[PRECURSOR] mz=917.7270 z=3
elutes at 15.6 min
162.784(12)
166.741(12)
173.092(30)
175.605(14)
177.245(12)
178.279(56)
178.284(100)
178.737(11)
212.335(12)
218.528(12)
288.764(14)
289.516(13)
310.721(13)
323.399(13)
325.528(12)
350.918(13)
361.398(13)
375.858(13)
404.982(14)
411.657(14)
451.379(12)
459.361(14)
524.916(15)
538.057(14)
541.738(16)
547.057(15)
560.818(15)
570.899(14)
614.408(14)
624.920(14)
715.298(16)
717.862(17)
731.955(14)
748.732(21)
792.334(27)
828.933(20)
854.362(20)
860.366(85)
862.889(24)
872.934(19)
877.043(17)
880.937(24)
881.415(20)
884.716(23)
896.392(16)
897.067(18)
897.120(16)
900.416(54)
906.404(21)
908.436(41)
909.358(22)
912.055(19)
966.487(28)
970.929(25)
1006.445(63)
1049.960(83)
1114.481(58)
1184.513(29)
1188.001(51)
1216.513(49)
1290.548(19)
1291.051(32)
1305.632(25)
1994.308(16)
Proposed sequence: TAFGM[Oxidation]ESAESAEENRSDQESFGEVK (prob. 90%)
Theoretical neutral mass: 2750.1613 Da; Error: -0.8 ppm; Cleavages seen: 9 of 24; Taxon: Bacillus subtilis; Observed mass: 2750.159 Da
Annotation: 862.889 y15++, 906.404 y16++, 970.929 y17++, 1006.445 y18++, 1049.960 y19++, 1114.481 y20++, 1188.001 y21++, 1216.513 y22++, 860.366 y23+++, 173.092 b2, 1184.513 y22-CH4SO++, 896.392 precursor-CH4SO+++, 912.055 precursor-NH3+++

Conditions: Taxonomy: Bacillus subtilis subsp. subtilis str. 168. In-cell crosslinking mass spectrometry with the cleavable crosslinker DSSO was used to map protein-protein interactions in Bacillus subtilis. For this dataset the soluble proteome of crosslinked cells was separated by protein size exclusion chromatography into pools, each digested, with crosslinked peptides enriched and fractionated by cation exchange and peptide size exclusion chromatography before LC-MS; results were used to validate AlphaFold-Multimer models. The sample: strain: 168; material: cells, soluble proteome; treatment: in-cell crosslinking with DSSO; extract: crosslinked peptides enriched by cation exchange and size exclusion chromatography. Enzymatic digestion was performed using trypsin. Acquired on Orbitrap Fusion Lumos.